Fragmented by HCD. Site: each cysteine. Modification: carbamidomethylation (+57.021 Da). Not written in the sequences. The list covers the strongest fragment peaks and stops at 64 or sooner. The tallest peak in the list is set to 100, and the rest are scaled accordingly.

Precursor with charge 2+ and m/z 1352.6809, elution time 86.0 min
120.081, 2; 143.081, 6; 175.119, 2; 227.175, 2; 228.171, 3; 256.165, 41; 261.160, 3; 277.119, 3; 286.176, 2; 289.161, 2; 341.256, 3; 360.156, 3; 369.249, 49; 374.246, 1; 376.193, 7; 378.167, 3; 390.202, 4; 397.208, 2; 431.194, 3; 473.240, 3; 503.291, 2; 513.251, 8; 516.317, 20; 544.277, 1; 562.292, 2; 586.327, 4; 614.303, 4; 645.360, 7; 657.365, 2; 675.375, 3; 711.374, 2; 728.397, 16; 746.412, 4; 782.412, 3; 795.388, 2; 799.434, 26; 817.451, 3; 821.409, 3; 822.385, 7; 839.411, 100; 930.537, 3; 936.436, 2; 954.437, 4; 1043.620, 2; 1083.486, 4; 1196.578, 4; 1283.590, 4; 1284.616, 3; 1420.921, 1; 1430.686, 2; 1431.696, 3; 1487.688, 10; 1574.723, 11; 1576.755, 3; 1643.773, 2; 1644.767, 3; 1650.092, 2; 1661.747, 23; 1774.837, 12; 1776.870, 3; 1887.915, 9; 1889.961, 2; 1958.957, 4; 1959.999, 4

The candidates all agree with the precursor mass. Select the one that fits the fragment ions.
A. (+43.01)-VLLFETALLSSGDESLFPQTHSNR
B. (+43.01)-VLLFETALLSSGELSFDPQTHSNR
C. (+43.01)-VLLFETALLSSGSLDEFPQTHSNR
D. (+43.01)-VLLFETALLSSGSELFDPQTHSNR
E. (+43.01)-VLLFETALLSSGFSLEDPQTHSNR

E, sequence (+43.01)-VLLFETALLSSGFSLEDPQTHSNR. b and y ions matched: 22 for A, 23 for B, 22 for C, 23 for D and 25 for E.

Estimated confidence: 0.99
Interpreted peaks:
m/z 175.119: y1 +R
m/z 289.161: y2 +N
m/z 376.193: y3 +S
m/z 513.251: y4 +H
m/z 614.303: y5 +T
m/z 839.411: y7 +PQ
m/z 954.437: y8 +D
m/z 1083.486: y9 +E
m/z 1196.578: y10 +L
m/z 1283.590: y11 +S
m/z 1487.688: y13 +GF
m/z 1574.723: y14 +S
m/z 1661.747: y15 +S
m/z 1774.837: y16 +L
m/z 1887.915: y17 +L
m/z 1958.957: y18 +A
m/z 143.081: b1 +(+43.01)-V
m/z 256.165: b2 +L
m/z 369.249: b3 +L
m/z 516.317: b4 +F
m/z 645.360: b5 +E
m/z 746.412: b6 +T
m/z 817.451: b7 +A
m/z 930.537: b8 +L
m/z 1043.620: b9 +L
m/z 821.409: y7-H2O
m/z 822.385: y7-NH3
m/z 936.436: y8-H2O
m/z 728.397: b6-H2O
m/z 799.434: b7-H2O
m/z 228.171: a2
m/z 341.256: a3
m/z 227.175: LL internal
m/z 261.160: LF internal
m/z 277.119: FE internal
m/z 286.176: TAL internal
m/z 360.156: FET-H2O internal
m/z 374.246: LLF internal
m/z 378.167: FET internal
m/z 390.202: LFE internal
m/z 120.081: immonium F